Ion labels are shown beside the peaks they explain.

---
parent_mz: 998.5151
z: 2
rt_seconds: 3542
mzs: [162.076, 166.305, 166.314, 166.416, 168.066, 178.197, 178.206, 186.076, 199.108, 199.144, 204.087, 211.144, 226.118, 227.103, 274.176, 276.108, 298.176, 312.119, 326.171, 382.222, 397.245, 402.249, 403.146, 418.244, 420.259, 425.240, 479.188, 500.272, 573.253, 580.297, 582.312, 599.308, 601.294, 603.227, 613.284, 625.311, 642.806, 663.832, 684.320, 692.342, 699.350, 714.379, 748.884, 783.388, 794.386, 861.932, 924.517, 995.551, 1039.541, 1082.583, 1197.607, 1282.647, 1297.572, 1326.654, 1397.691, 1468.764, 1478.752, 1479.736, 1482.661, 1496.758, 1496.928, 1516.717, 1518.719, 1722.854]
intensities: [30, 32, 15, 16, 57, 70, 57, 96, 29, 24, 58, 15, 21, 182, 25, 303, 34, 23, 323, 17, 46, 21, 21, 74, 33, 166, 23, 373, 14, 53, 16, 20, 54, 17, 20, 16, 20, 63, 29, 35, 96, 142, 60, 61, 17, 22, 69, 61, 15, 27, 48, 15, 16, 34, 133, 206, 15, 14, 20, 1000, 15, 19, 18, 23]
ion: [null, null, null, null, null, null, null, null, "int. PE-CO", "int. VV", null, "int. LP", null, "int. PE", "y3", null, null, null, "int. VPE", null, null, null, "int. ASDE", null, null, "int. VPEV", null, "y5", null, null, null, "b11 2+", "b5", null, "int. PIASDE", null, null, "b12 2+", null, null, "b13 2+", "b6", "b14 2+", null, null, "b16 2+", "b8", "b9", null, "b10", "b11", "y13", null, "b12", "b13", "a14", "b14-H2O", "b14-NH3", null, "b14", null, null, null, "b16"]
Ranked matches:
- SREVELPIASDEAVPEVVG, very strong
Modified residues: none
Calculated monoisotopic mass: 1995.0161 Da
Precursor error: -0.2 ppm
Protein match: Uncharacterized protein (LOC112274277, A0A2K1IR35)
Neutral mass: 1995.016 Da

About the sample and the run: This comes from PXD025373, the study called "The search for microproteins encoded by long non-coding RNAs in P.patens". The sample derives from Physcomitrium patens. Protease treatment was omitted before the peptides were measured. Peptides were fragmented with HCD and the spectra were recorded on Q Exactive HF.